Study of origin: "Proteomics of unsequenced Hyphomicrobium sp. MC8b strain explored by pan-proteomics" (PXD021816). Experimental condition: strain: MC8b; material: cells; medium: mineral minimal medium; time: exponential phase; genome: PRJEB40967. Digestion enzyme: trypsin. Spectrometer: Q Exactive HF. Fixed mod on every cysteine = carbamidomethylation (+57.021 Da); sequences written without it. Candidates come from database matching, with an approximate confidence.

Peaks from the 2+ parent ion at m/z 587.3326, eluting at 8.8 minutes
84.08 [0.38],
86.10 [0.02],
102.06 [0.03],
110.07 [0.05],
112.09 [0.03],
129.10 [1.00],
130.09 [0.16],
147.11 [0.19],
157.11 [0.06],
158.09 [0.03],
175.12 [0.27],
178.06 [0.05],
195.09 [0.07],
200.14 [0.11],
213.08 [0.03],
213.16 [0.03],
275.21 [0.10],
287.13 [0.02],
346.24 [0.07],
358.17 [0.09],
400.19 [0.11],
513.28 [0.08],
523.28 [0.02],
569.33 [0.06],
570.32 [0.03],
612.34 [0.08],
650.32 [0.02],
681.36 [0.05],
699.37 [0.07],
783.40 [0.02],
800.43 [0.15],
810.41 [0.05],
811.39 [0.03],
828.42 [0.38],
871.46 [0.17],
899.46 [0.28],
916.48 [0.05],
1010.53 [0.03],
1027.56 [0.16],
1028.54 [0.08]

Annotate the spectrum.
K-NH3 immonium at 84.08, L/I immonium at 86.10, R-NH3 immonium at 112.09, y1-H2O at 129.10, y1-NH3 at 130.09, y1 at 147.11, y2 at 275.21, y3 at 346.24, b3 at 400.19, b4 at 513.28, b5 at 612.34, b6-H2O at 681.36, b6 at 699.37, a7 at 800.43, b7-H2O at 810.41, b7-NH3 at 811.39, b7 at 828.42, a8 at 871.46, b8 at 899.46, b9-NH3 at 1010.53, b9 at 1027.56

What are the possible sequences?
RQDLVSQ[+0.9840]AKK - high, 99%

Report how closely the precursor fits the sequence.
Calculated m/z 587.3329 implies an error of -0.6 ppm.

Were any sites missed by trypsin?
Cleavage did not occur after R1 and K9; the total is 2.